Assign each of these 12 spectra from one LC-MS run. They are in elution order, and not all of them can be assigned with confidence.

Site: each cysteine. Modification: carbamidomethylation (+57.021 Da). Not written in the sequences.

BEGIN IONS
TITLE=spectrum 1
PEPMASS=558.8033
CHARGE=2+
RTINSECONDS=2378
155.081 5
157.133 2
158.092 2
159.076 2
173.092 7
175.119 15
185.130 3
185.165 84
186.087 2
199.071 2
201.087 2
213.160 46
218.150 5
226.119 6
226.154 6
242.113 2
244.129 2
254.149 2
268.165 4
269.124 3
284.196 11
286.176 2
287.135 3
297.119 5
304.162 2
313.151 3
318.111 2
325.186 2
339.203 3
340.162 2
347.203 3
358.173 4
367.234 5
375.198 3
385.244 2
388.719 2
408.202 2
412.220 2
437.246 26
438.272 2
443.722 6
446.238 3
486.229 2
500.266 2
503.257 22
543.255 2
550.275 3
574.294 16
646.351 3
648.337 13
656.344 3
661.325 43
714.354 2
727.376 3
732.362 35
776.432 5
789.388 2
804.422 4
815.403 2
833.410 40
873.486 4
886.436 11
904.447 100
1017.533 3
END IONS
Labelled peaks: 155.081 is int(AT-H2O) | 157.133 is int(IA-CO) | 158.092 is y1-NH3 | 159.076 is int(AS) | 173.092 is int(AT) | 175.119 is y1 | 185.130 is int(IA) | 185.165 is a2 | 201.087 is int(AE) | 213.160 is b2 | 226.119 is int(ATA-H2O) | 244.129 is int(ATA) | 268.165 is int(IAT-H2O) | 284.196 is b3 | 286.176 is int(IAT) | 287.135 is y2-NH3 | 304.162 is y2 | 358.173 is y3-NH3 | 367.234 is b4-H2O | 375.198 is y3 | 385.244 is b4 | 408.202 is y9-H2O 2+ | 438.272 is b5-H2O | 443.722 is y10-H2O 2+ | 446.238 is y4 | 486.229 is y5-NH3 | 500.266 is y11-H2O 2+ | 503.257 is y5 | 574.294 is y6 | 661.325 is y7 | 714.354 is y8-H2O | 732.362 is y8 | 815.403 is y9-H2O | 833.410 is y9 | 886.436 is y10-H2O | 904.447 is y10 | 1017.533 is y11
Plausible peptides:
* VIATASAGAAER (almost certain)
Organism: Ruegeria pomeroyi | Observed mass: 1115.592 Da | Order not shown by the fragments: none

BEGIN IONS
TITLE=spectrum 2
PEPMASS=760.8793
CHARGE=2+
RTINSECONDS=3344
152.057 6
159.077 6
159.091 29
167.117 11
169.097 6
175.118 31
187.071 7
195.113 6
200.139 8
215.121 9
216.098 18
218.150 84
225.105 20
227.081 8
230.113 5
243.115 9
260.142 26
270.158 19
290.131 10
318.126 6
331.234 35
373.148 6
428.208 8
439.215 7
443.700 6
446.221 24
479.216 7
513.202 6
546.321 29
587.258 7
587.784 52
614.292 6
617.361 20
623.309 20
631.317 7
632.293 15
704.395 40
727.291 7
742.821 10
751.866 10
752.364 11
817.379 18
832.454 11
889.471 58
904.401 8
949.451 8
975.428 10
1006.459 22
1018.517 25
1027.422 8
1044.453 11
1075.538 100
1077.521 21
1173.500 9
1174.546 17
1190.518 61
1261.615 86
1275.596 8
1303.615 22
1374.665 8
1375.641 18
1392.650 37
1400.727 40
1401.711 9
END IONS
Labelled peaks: 159.077 is int(SA) | 159.091 is imm(W) | 187.071 is int(GE) | 200.139 is y2-H2O | 216.098 is int(QS) | 218.150 is y2 | 243.115 is b2-NH3 | 260.142 is b2 | 290.131 is int(MW-CO) | 318.126 is int(MW) | 331.234 is y3 | 373.148 is int(WGE) | 428.208 is b3-H2O | 443.700 is b8-H2O 2+ | 446.221 is b3 | 479.216 is b9-H2O 2+ | 546.321 is y5 | 587.258 is b11-NH3 2+ | 617.361 is y6 | 631.317 is y12 2+ | 632.293 is b5 | 704.395 is y7 | 751.866 is parent-H2O 2+ | 752.364 is parent-NH3 2+ | 832.454 is y8 | 889.471 is y9 | 904.401 is b8 | 975.428 is b9 | 1018.517 is y10 | 1044.453 is b10-H2O | 1075.538 is y11 | 1173.500 is b11-NH3 | 1190.518 is b11 | 1261.615 is y12 | 1303.615 is b12 | 1374.665 is b13 | 1375.641 is y13-NH3 | 1392.650 is y13
Plausible peptides:
* KMWGEGQSASQIAK (almost certain)
Organism: Ruegeria pomeroyi | Observed mass: 1519.744 Da | Order not shown by the fragments: S10-Q11

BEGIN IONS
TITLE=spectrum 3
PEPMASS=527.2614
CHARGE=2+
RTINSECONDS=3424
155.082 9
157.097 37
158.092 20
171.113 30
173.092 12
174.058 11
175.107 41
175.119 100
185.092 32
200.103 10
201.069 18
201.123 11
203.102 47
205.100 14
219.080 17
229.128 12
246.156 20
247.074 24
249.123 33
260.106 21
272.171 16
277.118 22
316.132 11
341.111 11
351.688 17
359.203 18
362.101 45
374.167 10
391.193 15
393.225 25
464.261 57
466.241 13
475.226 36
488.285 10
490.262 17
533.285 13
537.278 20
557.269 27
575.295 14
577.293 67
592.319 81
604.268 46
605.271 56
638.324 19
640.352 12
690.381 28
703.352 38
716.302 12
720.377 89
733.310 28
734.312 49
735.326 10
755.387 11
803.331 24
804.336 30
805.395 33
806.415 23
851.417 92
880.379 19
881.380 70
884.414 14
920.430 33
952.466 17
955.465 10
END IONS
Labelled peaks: 158.092 is y1-NH3 | 175.107 is a2 | 175.119 is y1 | 185.092 is b2-H2O | 203.102 is b2 | 229.128 is y2-NH3 | 246.156 is y2 | 316.132 is b3-H2O | 393.225 is y3 | 464.261 is y4 | 475.226 is int(QQAF) | 575.295 is y5-NH3 | 592.319 is y5 | 703.352 is y6-NH3 | 720.377 is y6 | 851.417 is y7 | 952.466 is y8
Plausible peptides:
* TTMQQAFAR (almost certain)
Organism: Ruegeria pomeroyi | Observed mass: 1052.508 Da | Order not shown by the fragments: none
Probably co-isolated: MDDLSVTDR [z=2] - 247.074 is b2 | 362.101 is b3 | 391.193 is y3 | 490.262 is y4 | 577.293 is y5 | 690.381 is y6 | 920.430 is y8

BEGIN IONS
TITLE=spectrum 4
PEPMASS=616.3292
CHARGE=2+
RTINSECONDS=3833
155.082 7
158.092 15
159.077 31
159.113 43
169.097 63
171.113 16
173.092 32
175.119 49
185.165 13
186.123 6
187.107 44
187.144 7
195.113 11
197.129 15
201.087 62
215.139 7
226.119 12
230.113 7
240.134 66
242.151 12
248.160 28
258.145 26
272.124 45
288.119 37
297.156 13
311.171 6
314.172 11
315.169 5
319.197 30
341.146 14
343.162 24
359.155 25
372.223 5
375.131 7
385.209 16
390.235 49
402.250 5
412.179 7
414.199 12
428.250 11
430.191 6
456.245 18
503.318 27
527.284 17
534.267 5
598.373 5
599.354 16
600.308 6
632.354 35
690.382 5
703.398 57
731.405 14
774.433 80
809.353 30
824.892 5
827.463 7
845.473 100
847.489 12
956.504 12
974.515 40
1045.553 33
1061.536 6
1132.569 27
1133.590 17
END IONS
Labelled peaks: 155.082 is int(AT-H2O) | 159.077 is int(SA) | 159.113 is a2 | 169.097 is b2-H2O | 173.092 is int(AT) | 187.107 is b2 | 201.087 is int(AE) | 240.134 is b3-H2O | 248.160 is y2 | 258.145 is b3 | 272.124 is int(AEA) | 288.119 is int(SAE) | 314.172 is int(AEI) | 319.197 is y3 | 343.162 is int(AEAA) | 359.155 is int(SAEA) | 372.223 is y4-H2O | 385.209 is int(AAEI) | 390.235 is y4 | 503.318 is y5 | 703.398 is y7 | 774.433 is y8 | 827.463 is y9-H2O | 845.473 is y9 | 956.504 is y10-H2O | 974.515 is y10 | 1045.553 is y11
Plausible peptides:
* VSAEAAAEIAATK (almost certain)
Organism: Ruegeria pomeroyi | Observed mass: 1230.644 Da | Order not shown by the fragments: V1-S2, A7-E8, T12-K13

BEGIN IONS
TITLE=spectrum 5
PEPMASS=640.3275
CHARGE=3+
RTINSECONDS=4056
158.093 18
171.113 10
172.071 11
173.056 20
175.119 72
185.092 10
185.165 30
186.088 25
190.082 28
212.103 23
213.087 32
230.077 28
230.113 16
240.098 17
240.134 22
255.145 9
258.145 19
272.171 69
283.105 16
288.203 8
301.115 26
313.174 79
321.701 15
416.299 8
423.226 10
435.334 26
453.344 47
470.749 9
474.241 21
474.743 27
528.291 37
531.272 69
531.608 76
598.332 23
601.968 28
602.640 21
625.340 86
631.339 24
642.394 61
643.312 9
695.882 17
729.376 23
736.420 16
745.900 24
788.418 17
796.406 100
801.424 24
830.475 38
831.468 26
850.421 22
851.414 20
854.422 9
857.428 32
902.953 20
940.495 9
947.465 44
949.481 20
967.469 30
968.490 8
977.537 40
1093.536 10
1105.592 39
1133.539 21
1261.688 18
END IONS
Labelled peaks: 158.093 is y1-NH3 | 173.056 is b2 | 175.119 is y1 | 283.105 is b3-H2O | 288.203 is y2 | 301.115 is b3 | 321.701 is y5 2+ | 416.299 is y3 | 642.394 is y5 | 745.900 is y13 2+ | 801.424 is y14-NH3 2+ | 830.475 is y7 | 977.537 is y8 | 1105.592 is y9 | 1261.688 is y11
Plausible peptides:
* DGQQTQGVQFSTPEKLR (almost certain)
Organism: Ruegeria pomeroyi | Observed mass: 1917.961 Da | Order not shown by the fragments: D1-G2, T5-Q6, G7-V8, S11-T12, P13-E14

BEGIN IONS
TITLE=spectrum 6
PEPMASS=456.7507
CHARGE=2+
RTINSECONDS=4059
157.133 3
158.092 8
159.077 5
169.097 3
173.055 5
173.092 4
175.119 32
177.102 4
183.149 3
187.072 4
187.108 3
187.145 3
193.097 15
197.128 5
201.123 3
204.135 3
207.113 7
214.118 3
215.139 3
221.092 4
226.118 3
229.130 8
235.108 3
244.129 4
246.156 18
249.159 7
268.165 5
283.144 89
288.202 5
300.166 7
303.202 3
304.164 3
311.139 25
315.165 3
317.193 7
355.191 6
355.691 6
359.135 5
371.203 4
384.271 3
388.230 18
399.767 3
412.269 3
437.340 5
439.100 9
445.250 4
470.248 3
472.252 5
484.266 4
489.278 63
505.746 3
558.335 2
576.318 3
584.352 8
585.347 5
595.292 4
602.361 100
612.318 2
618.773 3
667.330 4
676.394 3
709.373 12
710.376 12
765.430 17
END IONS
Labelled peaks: 158.092 is y1-NH3 | 173.092 is int(TA) | 175.119 is y1 | 187.145 is int(LT-CO) | 197.128 is int(LT-H2O) | 214.118 is int(AAA) | 215.139 is int(LT) | 226.118 is int(TAA-H2O) | 229.130 is y2-NH3 | 244.129 is int(TAA) | 246.156 is y2 | 283.144 is a2 | 300.166 is y3-NH3 | 311.139 is b2 | 315.165 is int(TAAA) | 317.193 is y3 | 371.203 is y4-NH3 | 388.230 is y4 | 472.252 is y5-NH3 | 489.278 is y5 | 584.352 is y6-H2O | 602.361 is y6 | 765.430 is y7
Plausible peptides:
* FYLTAAAR (almost certain)
Organism: Ruegeria pomeroyi | Observed mass: 911.487 Da | Order not shown by the fragments: none

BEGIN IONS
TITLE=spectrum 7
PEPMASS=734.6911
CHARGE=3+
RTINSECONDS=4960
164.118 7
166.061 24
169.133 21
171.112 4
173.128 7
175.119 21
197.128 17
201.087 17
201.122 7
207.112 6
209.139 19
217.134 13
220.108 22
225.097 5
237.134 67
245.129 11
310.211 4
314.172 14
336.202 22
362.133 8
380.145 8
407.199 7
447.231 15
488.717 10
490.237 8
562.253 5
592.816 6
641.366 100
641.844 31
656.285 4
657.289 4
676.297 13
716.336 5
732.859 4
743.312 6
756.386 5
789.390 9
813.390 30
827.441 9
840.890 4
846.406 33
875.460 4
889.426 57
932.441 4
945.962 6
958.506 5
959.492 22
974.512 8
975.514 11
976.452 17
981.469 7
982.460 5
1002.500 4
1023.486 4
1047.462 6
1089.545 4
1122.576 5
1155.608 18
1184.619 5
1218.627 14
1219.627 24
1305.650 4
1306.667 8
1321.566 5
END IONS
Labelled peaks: 175.119 is y1 | 217.134 is a2 | 245.129 is b2 | 447.231 is y5 | 562.253 is y6 | 676.297 is y7 | 789.390 is y8 | 846.406 is y9 | 959.492 is y10 | 1047.462 is b10 | 1155.608 is y12
Plausible peptides:
* IMDM(+15.99)AVQNGAPVIGINDSGGAR (more likely than not)
* IM(+15.99)DMAVQNGAPVIGINDSGGAR (less likely)
Organism: Ruegeria pomeroyi | Observed mass: 2201.051 Da

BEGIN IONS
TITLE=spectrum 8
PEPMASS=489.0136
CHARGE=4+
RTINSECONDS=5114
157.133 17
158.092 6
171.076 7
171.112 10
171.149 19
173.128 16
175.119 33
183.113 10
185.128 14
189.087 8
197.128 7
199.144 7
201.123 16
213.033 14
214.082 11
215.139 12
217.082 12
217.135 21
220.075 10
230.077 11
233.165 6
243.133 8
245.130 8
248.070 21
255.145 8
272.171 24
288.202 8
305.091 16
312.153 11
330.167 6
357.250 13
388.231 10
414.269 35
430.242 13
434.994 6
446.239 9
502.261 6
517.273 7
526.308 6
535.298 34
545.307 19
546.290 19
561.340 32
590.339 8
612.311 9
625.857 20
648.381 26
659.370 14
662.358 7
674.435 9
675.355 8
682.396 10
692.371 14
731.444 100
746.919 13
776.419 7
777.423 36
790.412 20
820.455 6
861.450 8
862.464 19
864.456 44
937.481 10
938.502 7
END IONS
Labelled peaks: 158.092 is y1-NH3 | 175.119 is y1 | 189.087 is a2 | 217.082 is b2 | 434.994 is y15 4+ | 526.308 is y9 2+ | 590.339 is y10 2+ | 625.857 is y11 2+ | 682.396 is y12 2+ | 746.919 is y13 2+ | 820.455 is y14 2+
Plausible peptides:
* TDPFEIAQSHGVQVIRR (almost certain)
Organism: Ruegeria pomeroyi | Observed mass: 1952.025 Da | Order not shown by the fragments: T1-D2, S9-R16
Probably co-isolated: LSELFNVR [z=2] - 201.123 is b2 | 330.167 is b3 | 388.231 is y3 | 535.298 is y4 | 648.381 is y5 | 777.423 is y6 | 864.456 is y7

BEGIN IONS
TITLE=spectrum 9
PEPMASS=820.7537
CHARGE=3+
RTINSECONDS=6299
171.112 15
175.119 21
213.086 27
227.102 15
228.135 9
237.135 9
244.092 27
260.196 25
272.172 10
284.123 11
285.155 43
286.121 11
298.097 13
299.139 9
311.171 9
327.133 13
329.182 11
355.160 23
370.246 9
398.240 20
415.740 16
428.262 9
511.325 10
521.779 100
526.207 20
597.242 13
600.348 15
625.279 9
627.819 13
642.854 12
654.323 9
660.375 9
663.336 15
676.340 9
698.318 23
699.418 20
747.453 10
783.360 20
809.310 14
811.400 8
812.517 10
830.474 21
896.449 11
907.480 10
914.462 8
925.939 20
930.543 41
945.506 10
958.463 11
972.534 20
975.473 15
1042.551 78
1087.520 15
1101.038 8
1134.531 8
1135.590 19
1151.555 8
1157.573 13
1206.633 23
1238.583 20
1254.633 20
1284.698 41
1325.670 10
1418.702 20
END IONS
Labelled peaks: 171.112 is b2 | 213.086 is int(PD) | 228.135 is int(LN) | 237.135 is int(VH) | 260.196 is y2 | 284.123 is int(DAP) | 285.155 is b3 | 298.097 is int(HC) | 370.246 is a4 | 398.240 is b4 | 415.740 is y7 2+ | 511.325 is b5 | 521.779 is y9 2+ | 526.207 is int(HCLD) | 627.819 is y11 2+ | 654.323 is int(PDAVRD) | 660.375 is y5 | 663.336 is y12 2+ | 747.453 is b7 | 830.474 is y7 | 907.480 is b8 | 925.939 is y16 2+ | 945.506 is y8 | 975.473 is y17 2+ | 1042.551 is y9 | 1101.038 is b20 2+ | 1135.590 is b10 | 1157.573 is y10 | 1206.633 is b11 | 1254.633 is y11 | 1325.670 is y12 | 1418.702 is b13
Plausible peptides:
* GLNLLVHCLDAPDPDAVRDEIK (almost certain)
Organism: Ruegeria pomeroyi | Observed mass: 2459.239 Da | Order not shown by the fragments: G1-L2, L9-D10, A16-V17, R18-E20, I21-K22
Probably co-isolated: LKGTQSYADIAGADVCIVTAGVPR [z=3] - 175.119 is y1 | 272.172 is y2 | 428.262 is y4 | 600.348 is y6 | 699.418 is y7 | 972.534 is y9

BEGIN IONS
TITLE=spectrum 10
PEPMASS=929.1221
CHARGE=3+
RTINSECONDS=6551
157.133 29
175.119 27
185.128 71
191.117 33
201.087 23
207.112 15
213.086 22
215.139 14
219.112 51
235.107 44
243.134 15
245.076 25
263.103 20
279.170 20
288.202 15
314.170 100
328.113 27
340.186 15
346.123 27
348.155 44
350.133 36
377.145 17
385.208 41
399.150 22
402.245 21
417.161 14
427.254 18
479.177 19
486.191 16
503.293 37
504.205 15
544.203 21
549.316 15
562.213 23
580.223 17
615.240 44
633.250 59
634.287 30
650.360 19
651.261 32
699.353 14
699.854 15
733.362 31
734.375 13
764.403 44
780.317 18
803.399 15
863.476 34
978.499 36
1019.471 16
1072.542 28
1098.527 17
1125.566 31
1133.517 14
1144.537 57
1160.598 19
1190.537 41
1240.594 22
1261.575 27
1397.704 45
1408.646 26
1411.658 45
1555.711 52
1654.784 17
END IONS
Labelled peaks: 157.133 is a2 | 175.119 is y1 | 185.128 is b2 | 288.202 is y2 | 314.170 is b3 | 385.208 is int(AELA) | 402.245 is y3 | 427.254 is b4 | 503.293 is y4 | 803.399 is y7 | 1019.471 is y9 | 1133.517 is y11 | 1144.537 is y22 2+ | 1190.537 is y12 | 1261.575 is y13 | 1408.646 is y14 | 1555.711 is y15 | 1654.784 is y16
Plausible peptides:
* LAELAPGDLNHVFFAGGGSEANDTNIR (almost certain)
Organism: Ruegeria pomeroyi | Observed mass: 2784.344 Da | Order not shown by the fragments: L1-A2, P6-H11, S19-E20, A21-D23
Probably co-isolated: DFGGAGNDFDVNTFNLR [z=2] - 263.103 is b2 | 377.145 is b4 | 549.316 is y4 | 650.360 is y5 | 764.403 is y6 | 863.476 is y7 | 978.499 is y8 | 1125.566 is y9 | 1240.594 is y10 | 1411.658 is y12

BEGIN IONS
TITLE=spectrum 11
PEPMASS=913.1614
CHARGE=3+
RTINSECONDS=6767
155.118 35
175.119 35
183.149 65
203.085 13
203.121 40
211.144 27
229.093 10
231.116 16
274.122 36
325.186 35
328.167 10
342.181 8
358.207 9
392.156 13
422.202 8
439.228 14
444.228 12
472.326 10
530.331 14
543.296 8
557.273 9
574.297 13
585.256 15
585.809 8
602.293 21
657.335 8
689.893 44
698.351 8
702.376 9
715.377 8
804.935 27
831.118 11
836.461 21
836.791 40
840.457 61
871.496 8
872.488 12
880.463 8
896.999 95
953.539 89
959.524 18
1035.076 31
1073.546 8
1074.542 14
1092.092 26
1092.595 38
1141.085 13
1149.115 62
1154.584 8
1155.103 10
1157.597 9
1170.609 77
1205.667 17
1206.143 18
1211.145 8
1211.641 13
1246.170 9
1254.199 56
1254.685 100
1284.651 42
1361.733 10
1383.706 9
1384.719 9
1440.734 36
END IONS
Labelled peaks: 175.119 is y1 | 183.149 is int(PI-CO) | 203.121 is a2 | 211.144 is int(PI) | 229.093 is int(NN) | 231.116 is b2 | 325.186 is int(PIN) | 328.167 is b3 | 342.181 is int(MPI) | 392.156 is int(NNY) | 439.228 is int(PINN) | 472.326 is y4 | 602.293 is int(PINNY) | 689.893 is y12 2+ | 715.377 is int(PINNYI) | 804.935 is y14 2+ | 836.461 is y22 3+ | 836.791 is y22 3+ M+1 | 840.457 is y15 2+ | 896.999 is y16 2+ | 953.539 is y17 2+ | 1035.076 is y18 2+ | 1092.092 is y19 2+ | 1092.595 is y19 2+ M+1 | 1149.115 is y20 2+ | 1205.667 is y21 2+
Plausible peptides:
* VMPINNYIIATEPLGPERQEALIR (almost certain)
Organism: Ruegeria pomeroyi | Observed mass: 2736.462 Da | Order not shown by the fragments: V1-M2, T11-E12, P13-E20, A21-I23
Probably co-isolated: MAALGVNPNSGLGDLLER [z=2] - 203.085 is b2 | 274.122 is b3 | 444.228 is b5 | 530.331 is y4 | 543.296 is b6 | 657.335 is b7 | 702.376 is y6 | 872.488 is y8 | 1170.609 is y11 | 1284.651 is y12 | 1440.734 is y14

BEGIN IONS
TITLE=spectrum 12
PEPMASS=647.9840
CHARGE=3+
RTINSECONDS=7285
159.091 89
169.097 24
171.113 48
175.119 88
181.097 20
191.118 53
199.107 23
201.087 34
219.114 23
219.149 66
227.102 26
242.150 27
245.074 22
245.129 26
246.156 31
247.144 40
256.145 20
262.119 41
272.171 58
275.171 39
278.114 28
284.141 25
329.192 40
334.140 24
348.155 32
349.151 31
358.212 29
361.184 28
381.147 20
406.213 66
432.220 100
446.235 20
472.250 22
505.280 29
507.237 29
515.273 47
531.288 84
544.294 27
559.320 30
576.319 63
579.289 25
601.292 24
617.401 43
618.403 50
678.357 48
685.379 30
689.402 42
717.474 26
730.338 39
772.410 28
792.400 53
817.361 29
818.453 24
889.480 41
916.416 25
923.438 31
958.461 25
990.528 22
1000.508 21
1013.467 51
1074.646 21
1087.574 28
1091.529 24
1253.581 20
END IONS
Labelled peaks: 175.119 is y1 | 181.097 is y3 2+ | 219.149 is a2 | 242.150 is int(VAA) | 247.144 is b2 | 348.155 is int(AEF) | 361.184 is y3 | 432.220 is y4 | 531.288 is y5 | 678.357 is y6 | 792.400 is y7 | 923.438 is y8 | 1091.529 is y10
Plausible peptides:
* FVAEFIGSPAMNFVAADR (highly likely)
Organism: Ruegeria pomeroyi | Observed mass: 1940.930 Da | Order not shown by the fragments: F1-V2, A3-S8, P9-A10, A16-D17
Probably co-isolated: GDFNYAWPTAEIAVMGAK [z=3] - 275.171 is y3 | 406.213 is y4 | 505.280 is y5 | 576.319 is y6 | 689.402 is y7 | 889.480 is y9 | 990.528 is y10 | 1087.574 is y11

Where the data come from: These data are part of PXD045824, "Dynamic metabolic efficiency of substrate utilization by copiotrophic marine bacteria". Species in the dataset: Alteromonas macleodii and Ruegeria pomeroyi DSS-3. Enzyme: trypsin. The mass spectrometer used for acquisition was Orbitrap Fusion.